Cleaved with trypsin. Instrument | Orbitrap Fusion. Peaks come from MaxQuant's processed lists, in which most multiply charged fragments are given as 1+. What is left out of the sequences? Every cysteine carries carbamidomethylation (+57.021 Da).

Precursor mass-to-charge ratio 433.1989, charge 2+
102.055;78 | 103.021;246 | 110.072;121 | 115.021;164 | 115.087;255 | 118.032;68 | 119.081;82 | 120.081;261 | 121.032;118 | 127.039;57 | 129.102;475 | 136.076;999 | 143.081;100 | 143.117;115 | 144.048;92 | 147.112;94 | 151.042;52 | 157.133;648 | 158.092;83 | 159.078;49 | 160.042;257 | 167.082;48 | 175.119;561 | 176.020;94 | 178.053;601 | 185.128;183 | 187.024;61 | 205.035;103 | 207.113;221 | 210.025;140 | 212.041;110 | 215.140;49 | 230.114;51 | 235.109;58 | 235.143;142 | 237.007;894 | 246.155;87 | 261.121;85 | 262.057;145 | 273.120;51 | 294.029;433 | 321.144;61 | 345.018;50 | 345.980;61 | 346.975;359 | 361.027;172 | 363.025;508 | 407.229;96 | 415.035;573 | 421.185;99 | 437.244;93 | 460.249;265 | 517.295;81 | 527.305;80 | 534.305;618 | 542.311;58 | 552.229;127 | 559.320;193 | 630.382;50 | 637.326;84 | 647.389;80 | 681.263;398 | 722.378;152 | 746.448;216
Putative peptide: ALEMMDR
Confidence in the match: very likely
Molecular formula: C34H60N10O12S2 | Calculated mass: 864.3834 Da | Matched intensity: 17% | Bonds covered: 4 of 6 | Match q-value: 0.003 | Order not shown by the fragments: A1-L2, M5-D6
Peaks accounted for:
ion	m/z
Imm-E	102.055
a2	157.133
y1-NH3	158.092
y1	175.119
b2	185.128
y2-NH3	273.120
y3	421.185
y4	552.229
y5	681.263